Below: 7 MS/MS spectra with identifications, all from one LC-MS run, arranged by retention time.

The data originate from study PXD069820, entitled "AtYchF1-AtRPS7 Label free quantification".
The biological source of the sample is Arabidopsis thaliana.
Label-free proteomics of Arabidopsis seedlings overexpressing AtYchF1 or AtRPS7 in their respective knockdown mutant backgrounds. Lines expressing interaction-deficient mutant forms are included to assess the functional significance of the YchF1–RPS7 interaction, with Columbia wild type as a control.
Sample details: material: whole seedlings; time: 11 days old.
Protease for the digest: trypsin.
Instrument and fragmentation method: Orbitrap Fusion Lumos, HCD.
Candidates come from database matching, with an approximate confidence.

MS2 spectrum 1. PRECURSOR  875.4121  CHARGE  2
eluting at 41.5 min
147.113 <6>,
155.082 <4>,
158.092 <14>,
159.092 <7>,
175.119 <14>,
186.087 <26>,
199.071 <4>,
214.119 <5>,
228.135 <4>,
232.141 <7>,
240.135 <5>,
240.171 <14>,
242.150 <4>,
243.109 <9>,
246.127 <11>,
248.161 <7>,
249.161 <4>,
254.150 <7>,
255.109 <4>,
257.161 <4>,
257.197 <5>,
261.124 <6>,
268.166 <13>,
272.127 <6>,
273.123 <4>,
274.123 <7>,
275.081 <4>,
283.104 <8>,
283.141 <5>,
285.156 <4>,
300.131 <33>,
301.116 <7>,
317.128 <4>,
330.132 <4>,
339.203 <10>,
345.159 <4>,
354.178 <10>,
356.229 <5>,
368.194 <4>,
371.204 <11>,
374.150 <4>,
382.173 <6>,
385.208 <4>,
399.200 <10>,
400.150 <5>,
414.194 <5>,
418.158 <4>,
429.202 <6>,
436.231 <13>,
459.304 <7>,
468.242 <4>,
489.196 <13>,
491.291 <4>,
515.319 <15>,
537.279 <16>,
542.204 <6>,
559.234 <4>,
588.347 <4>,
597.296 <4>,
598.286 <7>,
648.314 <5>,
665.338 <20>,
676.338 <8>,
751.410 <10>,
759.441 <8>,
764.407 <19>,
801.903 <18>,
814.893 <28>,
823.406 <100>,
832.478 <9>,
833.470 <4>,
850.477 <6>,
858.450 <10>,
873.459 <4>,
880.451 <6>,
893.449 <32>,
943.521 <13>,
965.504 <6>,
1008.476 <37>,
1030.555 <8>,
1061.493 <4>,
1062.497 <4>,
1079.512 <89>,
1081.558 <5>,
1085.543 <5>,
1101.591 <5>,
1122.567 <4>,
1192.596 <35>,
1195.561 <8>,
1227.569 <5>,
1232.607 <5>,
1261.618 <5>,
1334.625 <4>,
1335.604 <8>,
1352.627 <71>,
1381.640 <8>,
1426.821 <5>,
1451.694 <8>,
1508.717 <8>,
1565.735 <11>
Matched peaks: {"y1+": 147.113, "y2+": 248.161, "y5+": 515.319, "y7+": 759.441, "y9+": 943.521, "y10+": 1030.555, "y11+": 1101.591, "y12+": 1261.618, "b4+": 418.158, "b5+": 489.196, "b2-H2O+": 199.071, "b4-H2O+": 400.150}
Rank 1: [+42.0106]-SSSNAC[+57.0215]ASPSPFPAVTK (confidence 90%)
Observed mass: 1748.810 Da
Probably mixed in: NAGGVC[+57.0215]IADEVQTGFGR, charge 2, m/z 875.91; its peaks: y1+ 175.119, b2+ 186.087, y2+ 232.141, b3+ 243.109, b4+ 300.131, b5+ 399.200, y4+ 436.231, y5+ 537.279, b6+ 559.234, y6+ 665.338, y7+ 764.407, y8+ 893.449, y9+ 1008.476, y10+ 1079.512, y11+ 1192.596, y12+ 1352.627, y13+ 1451.694, y14+ 1508.717, y15+ 1565.735

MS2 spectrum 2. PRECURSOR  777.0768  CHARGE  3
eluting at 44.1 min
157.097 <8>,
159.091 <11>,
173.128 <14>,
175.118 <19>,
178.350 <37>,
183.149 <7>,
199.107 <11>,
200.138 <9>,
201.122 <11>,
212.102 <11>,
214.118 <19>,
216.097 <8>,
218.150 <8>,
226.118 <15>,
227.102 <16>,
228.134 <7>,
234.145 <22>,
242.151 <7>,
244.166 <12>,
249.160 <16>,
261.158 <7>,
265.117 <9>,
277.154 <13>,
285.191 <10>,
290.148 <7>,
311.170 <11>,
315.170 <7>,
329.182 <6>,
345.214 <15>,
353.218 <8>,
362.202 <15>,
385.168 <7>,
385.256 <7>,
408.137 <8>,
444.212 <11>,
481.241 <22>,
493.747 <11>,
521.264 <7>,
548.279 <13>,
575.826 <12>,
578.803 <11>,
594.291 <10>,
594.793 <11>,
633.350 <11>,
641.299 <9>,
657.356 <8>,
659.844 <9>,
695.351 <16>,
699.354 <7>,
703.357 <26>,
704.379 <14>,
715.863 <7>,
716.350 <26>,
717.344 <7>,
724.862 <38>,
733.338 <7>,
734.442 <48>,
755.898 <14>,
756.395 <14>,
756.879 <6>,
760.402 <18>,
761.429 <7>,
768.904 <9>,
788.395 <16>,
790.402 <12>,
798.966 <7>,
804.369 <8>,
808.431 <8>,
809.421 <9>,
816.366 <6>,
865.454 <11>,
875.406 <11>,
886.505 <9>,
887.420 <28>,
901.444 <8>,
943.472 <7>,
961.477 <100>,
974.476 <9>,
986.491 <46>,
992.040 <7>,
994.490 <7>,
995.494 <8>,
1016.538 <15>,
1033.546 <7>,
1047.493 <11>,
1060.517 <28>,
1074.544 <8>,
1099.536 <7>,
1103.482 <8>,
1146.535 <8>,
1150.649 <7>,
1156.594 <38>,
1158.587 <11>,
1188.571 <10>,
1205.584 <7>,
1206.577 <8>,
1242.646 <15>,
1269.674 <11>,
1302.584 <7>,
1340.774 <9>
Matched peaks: {"y7+": 633.350, "y10+": 961.477, "y10++": 481.241, "b8+": 887.420, "b8++": 444.212, "b9+": 986.491, "b9++": 493.747, "b11+": 1156.594, "b11++": 578.803, "b12+": 1269.674, "y10-H2O+": 943.472, "internal ASG": 216.097}
Rank 1: NRLETDSAVIGLVPC[+57.0215]ASGGTAIK (confidence 90%)
Observed mass: 2328.209 Da

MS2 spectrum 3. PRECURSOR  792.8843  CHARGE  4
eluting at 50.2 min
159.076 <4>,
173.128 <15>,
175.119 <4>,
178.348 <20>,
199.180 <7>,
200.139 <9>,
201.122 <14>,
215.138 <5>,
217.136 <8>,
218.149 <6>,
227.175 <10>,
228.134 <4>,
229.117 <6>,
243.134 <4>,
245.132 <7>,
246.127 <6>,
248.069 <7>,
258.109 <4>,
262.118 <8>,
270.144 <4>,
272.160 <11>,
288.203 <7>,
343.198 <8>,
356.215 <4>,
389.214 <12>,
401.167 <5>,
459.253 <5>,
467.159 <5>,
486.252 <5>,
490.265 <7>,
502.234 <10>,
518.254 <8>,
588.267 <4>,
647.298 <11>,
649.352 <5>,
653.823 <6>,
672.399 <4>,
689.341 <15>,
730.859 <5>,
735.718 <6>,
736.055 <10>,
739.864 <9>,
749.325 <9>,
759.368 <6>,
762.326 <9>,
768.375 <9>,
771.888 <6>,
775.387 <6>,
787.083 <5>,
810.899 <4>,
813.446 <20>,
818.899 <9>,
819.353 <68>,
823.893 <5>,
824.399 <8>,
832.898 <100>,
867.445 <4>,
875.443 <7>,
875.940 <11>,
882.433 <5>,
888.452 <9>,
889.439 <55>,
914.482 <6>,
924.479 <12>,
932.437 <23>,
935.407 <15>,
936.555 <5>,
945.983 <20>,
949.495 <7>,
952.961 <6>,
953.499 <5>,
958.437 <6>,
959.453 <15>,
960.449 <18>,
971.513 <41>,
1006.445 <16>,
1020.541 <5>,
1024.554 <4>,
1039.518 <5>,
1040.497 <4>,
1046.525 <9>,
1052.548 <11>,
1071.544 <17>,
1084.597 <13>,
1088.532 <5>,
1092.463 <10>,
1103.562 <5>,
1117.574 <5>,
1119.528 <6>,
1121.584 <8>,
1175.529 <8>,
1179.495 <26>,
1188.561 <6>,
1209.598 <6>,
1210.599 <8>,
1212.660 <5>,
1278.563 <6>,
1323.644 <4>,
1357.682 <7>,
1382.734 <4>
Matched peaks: {"y2+": 218.149, "y4+": 389.214, "y5+": 518.254, "y6+": 647.298, "y7+": 762.326, "y8+": 819.353, "y9+": 932.437, "y10+": 1092.463, "y11+": 1179.495, "y12+": 1278.563, "b2+": 159.076, "b3+": 272.160, "b4+": 343.198, "b5+": 490.265, "b12++": 653.823, "b13++": 689.341, "b14++": 739.864, "b15++": 768.375, "b16++": 832.898, "b17++": 889.439, "b18++": 945.983, "y2-H2O+": 200.139, "y2-NH3+": 201.122, "b14-H2O++": 730.859, "b15-H2O++": 759.368, "b16-H2O++": 823.893, "internal IL-CO": 199.180, "internal EI-CO": 215.138, "internal IL": 227.175, "internal EI": 243.134, "internal SC[+57.0215]": 248.069, "b16-H2O++ isotope": 824.399}
Rank 1: TGLAFPHTAHC[+57.0215]LATGEILVSC[+57.0215]LGDEEGNAK (confidence 99%)
Observed mass: 3167.508 Da
Probably mixed in: MLEQIGTPEALDLR, charge 2, m/z 793.42; its peaks: y1+ 175.119, b2+ 245.132, y2+ 288.203, b4+ 502.234, y7+ 813.446, y9+ 971.513, y10+ 1084.597, y11+ 1212.660

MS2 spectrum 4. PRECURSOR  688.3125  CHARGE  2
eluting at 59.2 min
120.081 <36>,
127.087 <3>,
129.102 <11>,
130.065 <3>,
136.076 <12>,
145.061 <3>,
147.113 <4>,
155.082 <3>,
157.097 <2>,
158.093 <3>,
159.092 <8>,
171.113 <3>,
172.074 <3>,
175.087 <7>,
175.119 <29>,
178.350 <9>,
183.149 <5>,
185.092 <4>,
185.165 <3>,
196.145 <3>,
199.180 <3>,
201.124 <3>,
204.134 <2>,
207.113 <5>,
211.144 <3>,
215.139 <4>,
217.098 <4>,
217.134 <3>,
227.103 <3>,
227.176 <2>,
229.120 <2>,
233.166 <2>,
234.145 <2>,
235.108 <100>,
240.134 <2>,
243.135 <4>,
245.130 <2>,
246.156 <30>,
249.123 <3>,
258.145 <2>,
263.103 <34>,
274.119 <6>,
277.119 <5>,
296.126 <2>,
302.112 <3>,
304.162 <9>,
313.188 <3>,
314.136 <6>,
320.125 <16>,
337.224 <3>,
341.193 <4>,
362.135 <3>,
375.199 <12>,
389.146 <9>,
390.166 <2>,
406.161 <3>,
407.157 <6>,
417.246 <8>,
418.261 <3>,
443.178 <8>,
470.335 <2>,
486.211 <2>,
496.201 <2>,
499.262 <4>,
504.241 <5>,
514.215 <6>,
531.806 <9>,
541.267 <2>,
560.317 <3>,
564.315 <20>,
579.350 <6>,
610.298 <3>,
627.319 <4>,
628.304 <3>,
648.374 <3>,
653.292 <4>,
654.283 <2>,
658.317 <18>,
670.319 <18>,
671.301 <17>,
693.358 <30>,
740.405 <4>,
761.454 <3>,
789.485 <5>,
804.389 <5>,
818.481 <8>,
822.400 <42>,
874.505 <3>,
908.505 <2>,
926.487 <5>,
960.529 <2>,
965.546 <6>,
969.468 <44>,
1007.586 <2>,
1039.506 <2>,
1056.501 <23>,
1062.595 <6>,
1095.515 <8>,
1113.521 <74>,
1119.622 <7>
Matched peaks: {"y1+": 175.119, "y2+": 304.162, "y3+": 417.246, "y4+": 564.315, "y5+": 693.358, "y6+": 822.400, "y7+": 969.468, "y8+": 1056.501, "y9+": 1113.521, "b2+": 263.103, "b3+": 320.125, "b4+": 407.157, "y1-NH3+": 158.093, "y6-H2O+": 804.389, "y9-H2O+": 1095.515, "b3-H2O+": 302.112, "b4-H2O+": 389.146, "a2+": 235.108, "internal GS": 145.061, "internal LE-CO": 215.139, "internal LE": 243.135, "internal FE-CO": 249.123, "internal FE": 277.119, "internal FEE": 406.161, "imm. F": 120.081}
Rank 1: DFGSFEEFLER (confidence 99%)
Observed mass: 1374.610 Da

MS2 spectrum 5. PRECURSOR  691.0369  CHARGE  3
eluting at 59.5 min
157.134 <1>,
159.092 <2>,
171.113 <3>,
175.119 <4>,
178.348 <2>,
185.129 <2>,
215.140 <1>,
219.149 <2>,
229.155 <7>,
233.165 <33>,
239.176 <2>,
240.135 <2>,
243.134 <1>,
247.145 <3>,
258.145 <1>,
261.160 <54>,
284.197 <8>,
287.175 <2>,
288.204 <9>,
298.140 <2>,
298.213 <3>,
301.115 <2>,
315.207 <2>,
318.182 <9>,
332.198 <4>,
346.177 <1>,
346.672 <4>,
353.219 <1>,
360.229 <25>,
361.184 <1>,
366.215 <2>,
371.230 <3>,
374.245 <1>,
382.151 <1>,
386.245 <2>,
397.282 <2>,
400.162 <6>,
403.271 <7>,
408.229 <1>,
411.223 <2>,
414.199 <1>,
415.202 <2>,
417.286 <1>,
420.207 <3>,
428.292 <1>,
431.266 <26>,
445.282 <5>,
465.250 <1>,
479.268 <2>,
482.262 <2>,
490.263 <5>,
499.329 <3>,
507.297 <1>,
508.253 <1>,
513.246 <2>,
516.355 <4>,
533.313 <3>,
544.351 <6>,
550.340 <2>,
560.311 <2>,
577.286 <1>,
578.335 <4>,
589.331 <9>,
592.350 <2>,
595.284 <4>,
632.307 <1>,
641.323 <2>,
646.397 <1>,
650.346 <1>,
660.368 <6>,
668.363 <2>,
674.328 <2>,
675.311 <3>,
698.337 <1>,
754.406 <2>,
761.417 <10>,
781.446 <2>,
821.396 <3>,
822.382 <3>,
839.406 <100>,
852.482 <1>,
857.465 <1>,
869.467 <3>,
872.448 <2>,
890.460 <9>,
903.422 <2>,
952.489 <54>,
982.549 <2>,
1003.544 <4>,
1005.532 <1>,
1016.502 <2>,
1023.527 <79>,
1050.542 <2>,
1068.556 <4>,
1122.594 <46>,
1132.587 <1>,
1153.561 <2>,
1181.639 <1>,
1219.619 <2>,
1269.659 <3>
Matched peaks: {"y1+": 175.119, "y2+": 288.204, "y4+": 490.263, "y5+": 589.331, "y6+": 660.368, "y7+": 761.417, "y8+": 890.460, "y9+": 1003.544, "y10+": 1132.587, "y11+": 1219.619, "b2+": 258.145, "b3+": 371.230, "b6+": 668.363, "b7+": 781.446, "b8+": 852.482, "b10+": 1068.556, "b11+": 1181.639, "y8-H2O+": 872.448, "b2-H2O+": 240.135, "b3-H2O+": 353.219, "b5-H2O++": 261.160, "b6-H2O+": 650.346, "b10-H2O+": 1050.542, "internal PAE": 298.140, "internal IPAE": 411.223, "internal PAEIA": 482.262}
Rank 1: EKIPAEIASEIETAVSDLR (confidence 99%)
Observed mass: 2070.089 Da
Probably mixed in: LFVAIFPSFGER, charge 2, m/z 691.88; its peaks: b3+ 360.229, y3+ 361.184, b4+ 431.266, y4+ 508.253, b5+ 544.351, y5+ 595.284, y7+ 839.406, y8+ 952.489, y9+ 1023.527, y10+ 1122.594, y11+ 1269.659

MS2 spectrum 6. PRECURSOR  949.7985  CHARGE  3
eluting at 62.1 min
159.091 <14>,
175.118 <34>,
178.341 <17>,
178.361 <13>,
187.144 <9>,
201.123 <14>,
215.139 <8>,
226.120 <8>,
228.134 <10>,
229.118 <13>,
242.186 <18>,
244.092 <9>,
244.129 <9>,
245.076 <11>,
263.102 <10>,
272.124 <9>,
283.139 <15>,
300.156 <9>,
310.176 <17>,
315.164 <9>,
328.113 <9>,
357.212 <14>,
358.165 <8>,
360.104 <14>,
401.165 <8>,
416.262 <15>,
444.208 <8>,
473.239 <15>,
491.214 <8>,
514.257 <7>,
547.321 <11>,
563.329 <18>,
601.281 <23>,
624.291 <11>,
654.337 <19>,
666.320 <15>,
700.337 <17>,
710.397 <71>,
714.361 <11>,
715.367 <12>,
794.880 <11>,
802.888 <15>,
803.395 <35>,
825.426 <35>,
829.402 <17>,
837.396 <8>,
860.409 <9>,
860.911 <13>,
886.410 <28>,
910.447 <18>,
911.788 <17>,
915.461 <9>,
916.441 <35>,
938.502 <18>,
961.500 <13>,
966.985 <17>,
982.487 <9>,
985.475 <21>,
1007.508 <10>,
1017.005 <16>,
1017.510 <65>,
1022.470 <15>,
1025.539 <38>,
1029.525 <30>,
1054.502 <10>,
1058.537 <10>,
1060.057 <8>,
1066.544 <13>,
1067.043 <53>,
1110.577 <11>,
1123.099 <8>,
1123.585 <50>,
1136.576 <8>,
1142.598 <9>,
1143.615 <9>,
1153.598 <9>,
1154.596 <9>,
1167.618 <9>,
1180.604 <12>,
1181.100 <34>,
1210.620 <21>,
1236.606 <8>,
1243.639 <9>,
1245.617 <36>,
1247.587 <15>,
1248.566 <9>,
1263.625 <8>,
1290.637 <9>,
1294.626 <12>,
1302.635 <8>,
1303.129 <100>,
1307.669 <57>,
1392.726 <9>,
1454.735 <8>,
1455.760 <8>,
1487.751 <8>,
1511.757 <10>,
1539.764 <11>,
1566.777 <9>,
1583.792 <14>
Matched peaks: {"y2+": 310.176, "y3+": 473.239, "y5+": 715.367, "y6+": 829.402, "y7+": 916.441, "y8+": 1029.525, "y9+": 1142.598, "y10+": 1243.639, "y12+": 1487.751, "b6+": 514.257, "b8+": 700.337, "b9+": 886.410, "b10+": 985.475, "b12+": 1247.587, "b12++": 624.291, "y13-NH3+": 1583.792, "imm. W": 159.091}
Rank 1: VGGDGKDAWVFDIDETLLSNIEYYK (confidence 99%)
Observed mass: 2846.374 Da

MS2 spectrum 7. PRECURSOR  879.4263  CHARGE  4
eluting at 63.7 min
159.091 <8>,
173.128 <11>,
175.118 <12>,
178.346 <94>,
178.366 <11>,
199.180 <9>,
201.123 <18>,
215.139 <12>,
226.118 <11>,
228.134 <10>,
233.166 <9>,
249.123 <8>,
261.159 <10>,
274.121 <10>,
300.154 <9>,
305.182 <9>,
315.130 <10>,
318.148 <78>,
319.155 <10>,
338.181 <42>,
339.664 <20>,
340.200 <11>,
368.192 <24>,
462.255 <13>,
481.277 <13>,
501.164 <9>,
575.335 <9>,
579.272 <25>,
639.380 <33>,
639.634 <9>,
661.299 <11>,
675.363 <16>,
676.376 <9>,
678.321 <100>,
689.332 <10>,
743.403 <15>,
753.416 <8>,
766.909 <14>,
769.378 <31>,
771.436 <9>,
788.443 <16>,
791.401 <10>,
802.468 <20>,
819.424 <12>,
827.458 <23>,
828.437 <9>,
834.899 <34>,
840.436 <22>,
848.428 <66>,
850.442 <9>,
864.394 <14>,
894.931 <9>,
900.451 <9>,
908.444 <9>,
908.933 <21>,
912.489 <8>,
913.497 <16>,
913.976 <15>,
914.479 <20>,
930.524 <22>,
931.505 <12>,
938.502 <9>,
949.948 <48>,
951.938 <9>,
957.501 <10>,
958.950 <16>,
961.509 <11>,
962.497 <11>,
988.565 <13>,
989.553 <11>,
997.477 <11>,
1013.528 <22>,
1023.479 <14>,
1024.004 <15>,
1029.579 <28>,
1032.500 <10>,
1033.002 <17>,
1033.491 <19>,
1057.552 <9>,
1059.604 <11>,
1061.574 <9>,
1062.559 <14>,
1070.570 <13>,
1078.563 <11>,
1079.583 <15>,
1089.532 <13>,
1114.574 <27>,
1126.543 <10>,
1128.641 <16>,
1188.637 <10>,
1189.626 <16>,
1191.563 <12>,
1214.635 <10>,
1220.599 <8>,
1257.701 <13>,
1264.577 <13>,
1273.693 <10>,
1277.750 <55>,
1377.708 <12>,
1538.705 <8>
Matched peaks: {"y1+": 175.118, "y2+": 338.181, "y5+": 678.321, "y5++": 339.664, "y6+": 791.401, "y7+": 848.428, "y8+": 961.509, "y10+": 1191.563, "b8+": 997.477, "b13++": 769.378, "b14++": 834.899, "b15++": 908.444, "b16++": 958.950, "b16+++": 639.634, "b17++": 1032.500, "y5-NH3+": 661.299, "b16-H2O++": 949.948, "b17-H2O++": 1023.479, "a2+": 199.180, "b17++ isotope": 1033.002}
Rank 1: ILDFFSHHPESLNMFTFLFDDIGIPQDYR (confidence 90%)
Observed mass: 3513.676 Da